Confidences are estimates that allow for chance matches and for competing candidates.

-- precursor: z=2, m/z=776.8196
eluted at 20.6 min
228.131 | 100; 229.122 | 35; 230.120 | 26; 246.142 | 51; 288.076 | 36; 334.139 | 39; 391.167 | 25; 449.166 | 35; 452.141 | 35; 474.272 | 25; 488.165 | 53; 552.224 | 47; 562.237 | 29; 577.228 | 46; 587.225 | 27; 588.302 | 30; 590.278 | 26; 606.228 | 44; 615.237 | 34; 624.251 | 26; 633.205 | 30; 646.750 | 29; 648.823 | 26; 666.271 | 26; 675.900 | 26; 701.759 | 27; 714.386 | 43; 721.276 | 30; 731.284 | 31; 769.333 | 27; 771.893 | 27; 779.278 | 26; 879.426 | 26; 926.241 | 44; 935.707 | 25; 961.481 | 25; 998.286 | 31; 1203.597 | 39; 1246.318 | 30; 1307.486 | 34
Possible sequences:
1. GEFDQGSDEENVQV, high
Mods: none
Molecular formula: C63H93N17O29
Calculated monoisotopic mass: 1551.6325 Da
Mass error: -5.1 ppm
Explained intensity: 26%
Backbone bonds with an ion: 6 of 13
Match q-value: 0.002
Protein: Chymotrypsinogen B (Ctrb1, Q9CR35)
Residues: 87-100
Taxon: Mus musculus
Neutral mass: 1551.625 Da
Peaks accounted for:
y2-NH3: 229.122
y2: 246.142
b3: 334.139
b4: 449.166
int. DEEN: 488.165
b5: 577.228
y5: 588.302
b7: 721.276
b12: 1307.486

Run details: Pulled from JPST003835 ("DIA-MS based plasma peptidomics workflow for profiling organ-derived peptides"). Source organism: Mus musculus. Recorded for this sample: material: plasma; extract: endogenous peptide extract. These are peptides measured without any protease digest. Recorded on timsTOF HT.